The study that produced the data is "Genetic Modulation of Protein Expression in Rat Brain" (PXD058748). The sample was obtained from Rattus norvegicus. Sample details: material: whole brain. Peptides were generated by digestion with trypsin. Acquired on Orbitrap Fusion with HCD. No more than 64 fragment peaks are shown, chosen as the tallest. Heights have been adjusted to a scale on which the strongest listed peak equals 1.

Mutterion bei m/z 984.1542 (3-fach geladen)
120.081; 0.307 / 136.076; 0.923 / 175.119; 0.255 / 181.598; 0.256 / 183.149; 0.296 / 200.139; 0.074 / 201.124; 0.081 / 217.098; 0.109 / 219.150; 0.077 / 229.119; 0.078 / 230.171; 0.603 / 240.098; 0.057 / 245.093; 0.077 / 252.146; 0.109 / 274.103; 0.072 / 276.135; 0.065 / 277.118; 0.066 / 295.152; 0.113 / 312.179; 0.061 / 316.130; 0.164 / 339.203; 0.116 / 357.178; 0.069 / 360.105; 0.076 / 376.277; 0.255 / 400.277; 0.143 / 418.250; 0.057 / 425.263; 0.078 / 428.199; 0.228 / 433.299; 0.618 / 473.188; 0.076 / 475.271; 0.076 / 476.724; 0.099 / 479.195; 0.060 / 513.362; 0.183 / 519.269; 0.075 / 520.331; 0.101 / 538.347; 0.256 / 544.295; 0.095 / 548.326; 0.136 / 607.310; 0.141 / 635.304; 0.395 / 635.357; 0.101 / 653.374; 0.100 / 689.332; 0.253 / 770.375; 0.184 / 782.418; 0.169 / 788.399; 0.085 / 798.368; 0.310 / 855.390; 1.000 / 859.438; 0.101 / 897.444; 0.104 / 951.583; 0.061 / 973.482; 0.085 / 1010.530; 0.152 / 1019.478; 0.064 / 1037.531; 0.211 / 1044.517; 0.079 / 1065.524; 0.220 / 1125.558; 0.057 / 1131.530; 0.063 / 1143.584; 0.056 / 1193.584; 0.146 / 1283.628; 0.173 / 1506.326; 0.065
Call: [+229.1629]-TSGC[+57.0215]YGPIQVEFVSADIDEDIIHR (confidence 0.99)
Modified residues: a TMT 6/10/11-plex tag on the N-terminus and carbamidomethylation on C4
Matched intensity: 61%
Protein match: protein-tyrosine-phosphatase (Ptprt, A0ABK0M3K7)
Location: 1334-1357
Protein's organism: Rattus norvegicus
Measured neutral mass: 2949.441 Da
Order not fixed by the main ion series: T1-S2, P7-I8, V10-V13, S14-A15
Interpreted peaks:
120.081; 0.307 <Imm-F> / 136.076; 0.923 <Imm-Y> / 175.119; 0.255 <y1> / 181.598; 0.256 <unknown> / 183.149; 0.296 <unknown> / 200.139; 0.074 <unknown> / 201.124; 0.081 <VE-CO internal> / 217.098; 0.109 <unknown> / 219.150; 0.077 <unknown> / 229.119; 0.078 <VE internal> / 230.171; 0.603 <whole tag> / 240.098; 0.057 <unknown> / 245.093; 0.077 <unknown> / 252.146; 0.109 <unknown> / 274.103; 0.072 <SAD internal> / 276.135; 0.065 <unknown> / 277.118; 0.066 <EF internal> / 295.152; 0.113 <y2-NH3> / 312.179; 0.061 <y2> / 316.130; 0.164 <unknown> / 339.203; 0.116 <PIQ internal> / 357.178; 0.069 <QVE internal> / 360.105; 0.076 <DED internal> / 376.277; 0.255 <unknown> / 400.277; 0.143 <unknown> / 418.250; 0.057 <b2> / 425.263; 0.078 <y3> / 428.199; 0.228 <unknown> / 433.299; 0.618 <unknown> / 473.188; 0.076 <DIDE internal> / 475.271; 0.076 <b3> / 476.724; 0.099 <unknown> / 479.195; 0.060 <unknown> / 513.362; 0.183 <unknown> / 519.269; 0.075 <unknown> / 520.331; 0.101 <unknown> / 538.347; 0.256 <y4> / 544.295; 0.095 <unknown> / 548.326; 0.136 <unknown> / 607.310; 0.141 <a4> / 635.304; 0.395 <b4> / 635.357; 0.101 <unknown> / 653.374; 0.100 <y5> / 689.332; 0.253 <unknown> / 770.375; 0.184 <a5> / 782.418; 0.169 <y6> / 788.399; 0.085 <unknown> / 798.368; 0.310 <b5> / 855.390; 1.000 <b6> / 859.438; 0.101 <unknown> / 897.444; 0.104 <y7> / 951.583; 0.061 <unknown> / 973.482; 0.085 <unknown> / 1010.530; 0.152 <y8> / 1019.478; 0.064 <unknown> / 1037.531; 0.211 <a8> / 1044.517; 0.079 <unknown> / 1065.524; 0.220 <b8> / 1125.558; 0.057 <y9> / 1131.530; 0.063 <unknown> / 1143.584; 0.056 <unknown> / 1193.584; 0.146 <b9> / 1283.628; 0.173 <y11> / 1506.326; 0.065 <unknown>